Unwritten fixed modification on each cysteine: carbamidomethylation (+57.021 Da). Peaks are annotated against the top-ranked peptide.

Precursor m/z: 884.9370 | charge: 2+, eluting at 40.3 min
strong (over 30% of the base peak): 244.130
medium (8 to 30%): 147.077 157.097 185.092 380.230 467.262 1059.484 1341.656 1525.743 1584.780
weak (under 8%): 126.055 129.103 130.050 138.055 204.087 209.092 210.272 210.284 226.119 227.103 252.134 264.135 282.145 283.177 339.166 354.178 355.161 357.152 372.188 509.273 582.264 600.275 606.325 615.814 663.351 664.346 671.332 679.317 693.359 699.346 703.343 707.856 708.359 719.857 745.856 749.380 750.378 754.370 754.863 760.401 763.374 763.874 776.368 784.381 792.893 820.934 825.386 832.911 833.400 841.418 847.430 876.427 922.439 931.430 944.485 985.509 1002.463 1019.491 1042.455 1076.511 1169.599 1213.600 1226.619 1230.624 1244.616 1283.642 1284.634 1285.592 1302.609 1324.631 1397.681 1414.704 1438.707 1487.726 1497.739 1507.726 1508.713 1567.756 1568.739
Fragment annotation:
y1 +Q: 147.077
y2 +P: 244.130
y3 +Q: 372.188
y6 +GGN: 600.275
y8 +PQ: 825.386
y9 +P: 922.439
y10 +P: 1019.491
y11 +G: 1076.511
y13 +PQ(deam): 1302.609
y15 +GK: 1487.726
y16 +P: 1584.780
y16^2+: 792.893
y17^2+ +P: 841.418
b2 +SP: 185.092
b3 +P: 282.145
b4 +G: 339.166
b5 +K: 467.262
b7 +PQ(deam): 693.359
b8 +G: 750.378
b9 +P: 847.430
b10 +P: 944.485
b12 +PQ: 1169.599
b13 +G: 1226.619
b14 +G: 1283.642
b15 +N: 1397.681
b15^2+: 699.346
b16 +Q: 1525.743
b16^2+: 763.374
y1-17: 130.050
y2-18: 226.119
y2-17: 227.103
y3-18: 354.178
y3-17: 355.161
y10-17: 1002.463
y11-17: 1059.484
y13-17: 1285.592
y16-17: 1567.756
y16-17^2+: 784.381
y17-17^2+: 832.911
b3-18: 264.135
b16-18: 1507.726
b16-17: 1508.713
b16-18^2+: 754.370
b16-17^2+: 754.863
a2: 157.097
a16: 1497.739
parent-17^2+: 876.427
int PPG: 252.134
int PGK: 283.177
int QGGN: 357.152
int PPGK: 380.230
int PGKPQ(deam): 509.273
int PQGGNQ: 582.264
int PPGKPQ(deam): 606.325
b16^2+ isotope: 763.874
b14 isotope: 1284.634
Proposed sequence: SPPGKPQ(deam)GPPPQGGNQPQ (confident)
Modifications: deamidation on Q7
Elemental formula: C76H117N23O26
Calculated monoisotopic mass: 1767.8540 Da
Precursor mass error: +3.1 ppm
Bonds covered: 15 of 17
Measured neutral mass: 1767.859 Da
Stretches of unproven order: P6-Q7, P11-Q12

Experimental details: Source organism: Homo sapiens. Sample conditions: material: stimulated saliva; extract: LysC and trypsin digest; method: nano-LC C18 reversed phase, Q Exactive HF, top12 DDA HCD. Dissociation method: HCD.